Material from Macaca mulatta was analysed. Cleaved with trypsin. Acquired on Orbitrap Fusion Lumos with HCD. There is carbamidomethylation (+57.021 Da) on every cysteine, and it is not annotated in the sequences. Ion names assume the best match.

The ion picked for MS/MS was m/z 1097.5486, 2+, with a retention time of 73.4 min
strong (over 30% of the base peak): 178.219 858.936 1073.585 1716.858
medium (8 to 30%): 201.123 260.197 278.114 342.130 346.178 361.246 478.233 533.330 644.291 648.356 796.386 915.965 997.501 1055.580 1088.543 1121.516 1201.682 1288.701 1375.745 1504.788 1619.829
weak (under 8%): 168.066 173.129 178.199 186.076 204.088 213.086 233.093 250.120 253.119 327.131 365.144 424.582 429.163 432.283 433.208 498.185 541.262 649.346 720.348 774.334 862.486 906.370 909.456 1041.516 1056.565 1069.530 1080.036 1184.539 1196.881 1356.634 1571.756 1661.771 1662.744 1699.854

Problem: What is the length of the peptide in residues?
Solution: The peptide has 20 residues.

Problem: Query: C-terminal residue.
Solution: K = lysine.

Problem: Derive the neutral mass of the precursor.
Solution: 2193.083 Da, calculated as (m/z − 1.00728) × 2.

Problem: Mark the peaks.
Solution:
260.197: y2 +LK
361.246: y3 +T
432.283: y4 +A
533.330: y5 +T
648.356: y6 +D
862.486: y8 +TI
1073.585: y10 +PN
1201.682: y11 +K
1288.701: y12 +S
1375.745: y13 +S
1504.788: y14 +E
1619.829: y15 +D
1716.858: y16 +P
858.936: y16(2+)
915.965: y17(2+) +N
997.501: y18(2+) +Y
201.123: b2 +LS
478.233: b4 +YN
1121.516: b10
1661.771: b15
1055.580: y10-H2O
1056.565: y10-NH3
1699.854: y16-NH3
346.178: b3-H2O
173.129: a2
1088.543: prec-H2O(2+)
213.086: int(PD)
250.120: int(YN-CO)
278.114: int(YN)
327.131: int(NPD)
342.130: int(PDE)
365.144: int(SYN)
429.163: int(PDES)
541.262: int(PNTID)
644.291: int(PDESSK)

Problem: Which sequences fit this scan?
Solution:
#1 LSYNPDESSKPNTIDTATLK: secure, 99%